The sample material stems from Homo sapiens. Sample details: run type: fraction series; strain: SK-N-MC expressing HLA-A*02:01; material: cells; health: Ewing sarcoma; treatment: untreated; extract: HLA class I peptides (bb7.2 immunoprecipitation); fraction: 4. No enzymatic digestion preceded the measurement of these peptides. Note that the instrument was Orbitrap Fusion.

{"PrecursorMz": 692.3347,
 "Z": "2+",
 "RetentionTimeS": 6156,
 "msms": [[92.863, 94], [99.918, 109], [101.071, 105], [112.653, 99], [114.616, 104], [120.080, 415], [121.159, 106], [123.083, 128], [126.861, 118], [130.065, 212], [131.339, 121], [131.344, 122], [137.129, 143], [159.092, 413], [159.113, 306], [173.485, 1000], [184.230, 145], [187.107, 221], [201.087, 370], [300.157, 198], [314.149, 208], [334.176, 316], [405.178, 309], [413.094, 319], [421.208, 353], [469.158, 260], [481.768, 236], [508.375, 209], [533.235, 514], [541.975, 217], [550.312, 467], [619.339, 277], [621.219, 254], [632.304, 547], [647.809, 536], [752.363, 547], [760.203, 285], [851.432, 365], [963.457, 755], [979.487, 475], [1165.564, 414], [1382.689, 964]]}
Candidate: SVFSPSFVQWEA
Confidence in the match: 99%
Modified residues: none
Chemical formula: C66H90N14O19
Monoisotopic mass: 1382.6507 Da
Precursor mass error: +3.0 ppm
Stretches of unproven order: S1-V2, P5-F7, E11-A12
Assigned peaks: 101.071 imm(Q); 120.080 imm(F); 159.092 imm(W); 159.113 a2+; 187.107 b2+; 201.087 y2-H2O+; 334.176 b3+; 405.178 y3+; 421.208 b4+; 533.235 y4+; 632.304 y5+; 752.363 b7+; 851.432 b8+; 963.457 y8+; 979.487 b9+; 1165.564 b10+